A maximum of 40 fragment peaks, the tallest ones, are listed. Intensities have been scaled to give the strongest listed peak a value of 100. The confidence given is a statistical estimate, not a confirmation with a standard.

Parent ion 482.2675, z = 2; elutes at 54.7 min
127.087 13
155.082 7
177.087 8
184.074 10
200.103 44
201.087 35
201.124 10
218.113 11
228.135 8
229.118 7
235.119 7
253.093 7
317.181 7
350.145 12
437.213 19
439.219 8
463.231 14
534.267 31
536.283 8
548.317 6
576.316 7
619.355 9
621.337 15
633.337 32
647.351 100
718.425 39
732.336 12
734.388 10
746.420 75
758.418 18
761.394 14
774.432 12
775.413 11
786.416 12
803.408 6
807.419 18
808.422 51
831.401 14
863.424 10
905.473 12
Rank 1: LPHDLAVQA
Reliability: confident
Theoretical neutral mass: 962.5185 Da
Precursor error: +2.0 ppm
Intensity explained: 59%
Bond coverage: 4 of 8
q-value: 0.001
Organism: Homo sapiens
Interpreted peaks: y2 = 218.113, y3 = 317.181, b4 = 463.231, b5 = 576.316, b6 = 647.351, b7 = 746.420, y2-H2O = 200.103, y2-NH3 = 201.087, a5 = 548.317, a6 = 619.355, a7 = 718.425, int PHD = 350.145, int HDLA = 437.213, int PHDLA = 534.267, int PHDLAV = 633.337

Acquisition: Biological source: Homo sapiens. The peptides were analyzed without enzymatic digestion. Measured on Orbitrap Ascend.